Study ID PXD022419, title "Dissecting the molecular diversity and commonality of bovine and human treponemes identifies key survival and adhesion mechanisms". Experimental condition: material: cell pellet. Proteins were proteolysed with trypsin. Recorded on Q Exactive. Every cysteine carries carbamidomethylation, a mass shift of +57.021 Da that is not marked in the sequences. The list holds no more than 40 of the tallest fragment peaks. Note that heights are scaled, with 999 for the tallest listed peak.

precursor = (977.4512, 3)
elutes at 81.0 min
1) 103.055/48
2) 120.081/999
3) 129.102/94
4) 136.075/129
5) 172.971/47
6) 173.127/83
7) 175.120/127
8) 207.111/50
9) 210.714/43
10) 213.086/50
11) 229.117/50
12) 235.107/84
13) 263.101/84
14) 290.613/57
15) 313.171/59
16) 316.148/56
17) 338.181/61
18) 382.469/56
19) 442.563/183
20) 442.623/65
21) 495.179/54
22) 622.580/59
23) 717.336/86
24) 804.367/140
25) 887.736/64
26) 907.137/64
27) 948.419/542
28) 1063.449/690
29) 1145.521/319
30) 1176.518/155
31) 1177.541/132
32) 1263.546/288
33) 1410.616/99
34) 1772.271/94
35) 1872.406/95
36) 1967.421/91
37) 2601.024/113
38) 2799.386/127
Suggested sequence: LN(deam)SADKETGLDFVEFSLDGSSFMTYR, 90%
Molecular formula: C129H192N30O46S | Calculated mass: 2929.3328 Da | Mass error: -0.3 ppm | Bonds covered: 12 of 25 | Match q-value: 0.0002 | Source protein: Cadherin domain-containing protein (HMPREF9195_00103, A0AA87THL0) | Location: 52-77 | Measured neutral mass: 2929.332 Da
Peak assignments: 120.08: immonium F, 136.08: immonium Y, 175.12: y1, 207.11: internal FS-CO, 229.12: b2, 235.11: internal FS, 263.10: internal DF, 316.15: b3, 338.18: y2, 717.34: y5, 804.37: y6, 948.42: y8, 1063.45: y9, 1145.52: b11, 1176.52: y10, 1263.55: y11, 1410.62: y12